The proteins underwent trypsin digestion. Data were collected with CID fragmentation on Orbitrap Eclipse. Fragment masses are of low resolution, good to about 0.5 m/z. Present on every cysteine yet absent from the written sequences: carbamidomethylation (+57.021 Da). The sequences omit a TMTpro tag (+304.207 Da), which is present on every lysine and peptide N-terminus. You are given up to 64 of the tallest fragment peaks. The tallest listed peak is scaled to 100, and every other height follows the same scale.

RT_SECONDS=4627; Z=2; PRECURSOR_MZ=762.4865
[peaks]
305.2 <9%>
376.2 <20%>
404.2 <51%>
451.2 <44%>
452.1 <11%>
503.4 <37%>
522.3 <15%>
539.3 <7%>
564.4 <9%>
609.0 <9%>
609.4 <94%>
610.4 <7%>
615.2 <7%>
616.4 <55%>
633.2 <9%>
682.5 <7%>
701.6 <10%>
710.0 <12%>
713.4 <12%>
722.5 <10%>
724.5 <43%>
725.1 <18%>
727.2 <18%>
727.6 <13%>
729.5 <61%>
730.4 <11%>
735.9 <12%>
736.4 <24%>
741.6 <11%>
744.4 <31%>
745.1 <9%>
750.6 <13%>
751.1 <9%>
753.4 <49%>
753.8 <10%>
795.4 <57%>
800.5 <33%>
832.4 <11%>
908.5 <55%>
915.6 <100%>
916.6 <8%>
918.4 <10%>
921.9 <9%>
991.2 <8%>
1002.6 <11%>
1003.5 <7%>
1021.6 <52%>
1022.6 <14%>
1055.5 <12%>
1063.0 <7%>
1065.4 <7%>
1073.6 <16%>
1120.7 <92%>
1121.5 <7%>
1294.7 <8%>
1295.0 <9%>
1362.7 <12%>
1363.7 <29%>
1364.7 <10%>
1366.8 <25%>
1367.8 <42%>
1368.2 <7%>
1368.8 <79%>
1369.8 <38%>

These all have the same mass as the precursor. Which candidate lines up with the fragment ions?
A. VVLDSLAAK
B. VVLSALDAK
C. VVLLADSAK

Answer: C
In terms of matched b and y ions, the counts are 10 for A, 12 for B and 16 for C.

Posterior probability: 99%
Annotated peaks: {"376.2": "a1", "404.2": "b1", "451.2": "y1", "452.1": "y1 M+1", "503.4": "b2", "522.3": "y2", "609.4": "y3", "610.4": "y3 M+1", "616.4": "b3", "724.5": "y4", "729.5": "b4", "730.4": "b4 M+1", "753.4": "precursor-H2O++", "795.4": "y5", "800.5": "b5", "908.5": "y6", "915.6": "b6", "916.6": "b6 M+1", "1002.6": "b7", "1021.6": "y7", "1022.6": "y7 M+1", "1055.5": "b8-H2O", "1073.6": "b8", "1120.7": "y8", "1121.5": "y8 M+1"}